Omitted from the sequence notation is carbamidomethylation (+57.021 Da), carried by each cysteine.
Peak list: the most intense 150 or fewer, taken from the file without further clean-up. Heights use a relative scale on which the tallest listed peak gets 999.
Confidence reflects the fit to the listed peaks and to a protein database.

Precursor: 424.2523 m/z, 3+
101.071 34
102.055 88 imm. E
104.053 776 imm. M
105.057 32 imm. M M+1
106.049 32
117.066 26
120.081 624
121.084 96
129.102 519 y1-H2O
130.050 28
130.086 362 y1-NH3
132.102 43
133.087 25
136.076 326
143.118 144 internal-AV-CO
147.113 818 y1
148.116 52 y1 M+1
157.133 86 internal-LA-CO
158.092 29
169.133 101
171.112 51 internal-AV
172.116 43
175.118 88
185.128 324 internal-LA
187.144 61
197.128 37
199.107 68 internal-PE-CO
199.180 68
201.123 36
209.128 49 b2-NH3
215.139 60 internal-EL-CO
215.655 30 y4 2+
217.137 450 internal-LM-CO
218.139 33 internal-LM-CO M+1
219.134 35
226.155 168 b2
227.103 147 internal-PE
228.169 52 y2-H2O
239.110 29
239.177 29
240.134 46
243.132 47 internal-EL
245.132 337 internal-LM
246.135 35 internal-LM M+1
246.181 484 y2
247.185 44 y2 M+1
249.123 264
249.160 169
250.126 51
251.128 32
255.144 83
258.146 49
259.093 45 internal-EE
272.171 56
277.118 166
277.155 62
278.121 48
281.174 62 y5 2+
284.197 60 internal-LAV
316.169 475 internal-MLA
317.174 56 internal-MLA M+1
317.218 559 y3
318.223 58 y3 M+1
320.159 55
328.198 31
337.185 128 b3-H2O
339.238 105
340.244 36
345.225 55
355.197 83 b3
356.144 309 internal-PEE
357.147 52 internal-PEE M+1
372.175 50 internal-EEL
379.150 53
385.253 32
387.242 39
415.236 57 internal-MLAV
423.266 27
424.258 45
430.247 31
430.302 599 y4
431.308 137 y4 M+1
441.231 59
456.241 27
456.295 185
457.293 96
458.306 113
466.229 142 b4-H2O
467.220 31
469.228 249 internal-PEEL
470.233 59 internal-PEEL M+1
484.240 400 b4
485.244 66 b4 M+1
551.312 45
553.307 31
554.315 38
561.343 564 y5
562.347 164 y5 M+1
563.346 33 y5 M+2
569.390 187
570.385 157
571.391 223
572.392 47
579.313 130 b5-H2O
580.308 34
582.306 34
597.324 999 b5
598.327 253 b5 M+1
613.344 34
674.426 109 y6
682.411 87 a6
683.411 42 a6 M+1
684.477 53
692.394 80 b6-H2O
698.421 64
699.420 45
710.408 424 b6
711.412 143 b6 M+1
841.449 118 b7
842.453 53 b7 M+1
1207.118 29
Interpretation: KPEELLMLAVK
Est. probability: 99%
Modifications: none; Elemental formula: C58H103N13O16S; Monoisotopic mass: 1269.7366 Da; Precursor mass error: -1.2 ppm; Matched intensity: 71%; Cleavages seen: 9 of 10; Precursor neutral mass: 1269.735 Da

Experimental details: The proteins underwent trypsin digestion. Recorded with HCD fragmentation (instrument: Q Exactive HF).